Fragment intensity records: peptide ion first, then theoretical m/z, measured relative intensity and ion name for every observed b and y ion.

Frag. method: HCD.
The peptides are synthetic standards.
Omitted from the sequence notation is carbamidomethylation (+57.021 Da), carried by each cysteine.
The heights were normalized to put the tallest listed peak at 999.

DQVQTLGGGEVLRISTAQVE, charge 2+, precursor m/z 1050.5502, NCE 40
148.0604 123 y(1)
244.0928 999 b(2)
247.1288 53 y(2)
343.1612 222 b(3)
471.2198 33 b(4)
572.2675 45 b(5)
903.4894 69 y(8)
1016.5735 44 y(9)
1115.6418 52 y(10)
1358.7274 60 y(13)
1415.7489 157 y(14)
1528.8330 30 y(15)

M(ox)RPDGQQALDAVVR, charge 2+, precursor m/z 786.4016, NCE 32
175.1190 565 y(1)
304.1438 95 b(2)
444.2929 999 y(4)
450.7032 81 b(8)++
516.2235 433 b(4)
564.7587 126 b(10)++
634.8333 184 y(12)++
712.8839 107 y(13)++
743.4410 84 y(7)
871.4996 115 y(8)
1056.5796 829 y(10)
1128.5103 197 b(10)
1268.6593 534 y(12)
1397.6842 62 b(13)

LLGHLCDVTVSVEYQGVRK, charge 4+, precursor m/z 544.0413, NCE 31
147.1128 97 y(1)
227.1754 129 b(2)
294.1848 13 y(5)++
303.2139 95 y(2)
347.6889 14 b(6)++
375.7165 144 y(6)++
402.2823 36 y(3)
405.2024 239 b(7)++
421.2558 126 b(4)
440.2378 188 y(7)++
454.7366 15 b(8)++
459.3038 429 y(4)
489.7720 270 y(8)++
505.2604 103 b(9)++
533.2880 999 y(9)++
582.8222 450 y(10)++
587.3624 367 y(5)
630.6561 96 y(16)+++
633.3461 571 y(11)++
649.6633 194 y(17)+++
682.8802 48 y(12)++
687.3580 274 y(18)+++
694.3705 79 b(6)
750.4257 576 y(6)
809.3975 542 b(7)
820.4091 114 y(14)++
857.9271 44 b(15)++
876.9511 125 y(15)++
879.4683 680 y(7)
908.4658 188 b(8)
978.5367 182 y(8)
1009.5135 67 b(9)
1065.5687 559 y(9)
1164.6372 65 y(10)
1265.6848 39 y(11)

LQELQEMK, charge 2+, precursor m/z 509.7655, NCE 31
147.1128 137 y(1)
242.1499 448 b(2)
278.1533 238 y(2)
324.6729 19 y(5)++
371.1925 204 b(3)
389.1942 93 y(6)++
407.1959 115 y(3)
453.2235 30 y(7)++
484.2766 8 b(4)
535.2545 159 y(4)
648.3385 268 y(5)
777.3811 999 y(6)
905.4397 207 y(7)

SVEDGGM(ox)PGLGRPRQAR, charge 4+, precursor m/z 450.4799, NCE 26
175.1190 8 y(1)
187.1077 136 b(2)
314.1879 7 y(5)++
316.1503 9 b(3)
369.8880 59 y(10)+++
418.8998 8 y(11)+++
420.7492 6 y(7)++
437.9069 23 y(12)+++
456.9141 217 y(13)+++
495.2564 246 y(14)+++
505.8019 4 y(9)++
518.5878 3 b(15)+++
538.2706 999 y(15)+++
554.3283 83 y(10)++
571.2934 15 y(16)+++
627.8460 3 y(11)++
656.3568 4 y(12)++
684.8675 23 y(13)++
742.3810 10 y(14)++

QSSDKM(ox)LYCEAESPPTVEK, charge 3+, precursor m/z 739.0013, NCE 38
147.1128 145 y(1)
216.0979 64 b(2)
276.1554 77 y(2)
335.6921 96 y(6)++
375.2238 75 y(3)
418.1569 18 b(4)
476.2715 41 y(4)
546.2518 24 b(5)
573.3243 310 y(5)
670.3770 999 y(6)
757.4091 293 y(7)
806.3713 22 b(7)
886.4517 102 y(8)
957.4888 145 y(9)
1086.5314 59 y(10)
1246.5620 24 y(11)

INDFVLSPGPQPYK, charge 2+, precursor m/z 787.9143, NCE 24
147.1128 54 y(1)
228.1343 211 b(2)
310.1761 24 y(2)
343.1612 463 b(3)
393.7109 6 y(7)++
407.2289 292 y(3)
437.2269 1 y(8)++
490.2296 251 b(4)
493.7689 2 y(9)++
535.2875 6 y(4)
589.2980 397 b(5)
616.8373 11 y(11)++
632.3402 48 y(5)
689.3617 74 y(6)
702.3821 125 b(6)
731.3723 12 y(13)++
786.4145 999 y(7)
789.4141 69 b(7)
873.4465 816 y(8)
886.4669 7 b(8)
943.4883 8 b(9)
986.5306 845 y(9)
1085.5990 309 y(10)
1168.5997 36 b(11)
1232.6674 107 y(11)
1265.6525 2 b(12)
1347.6943 166 y(12)
1428.7158 12 b(13)
1461.7373 23 y(13)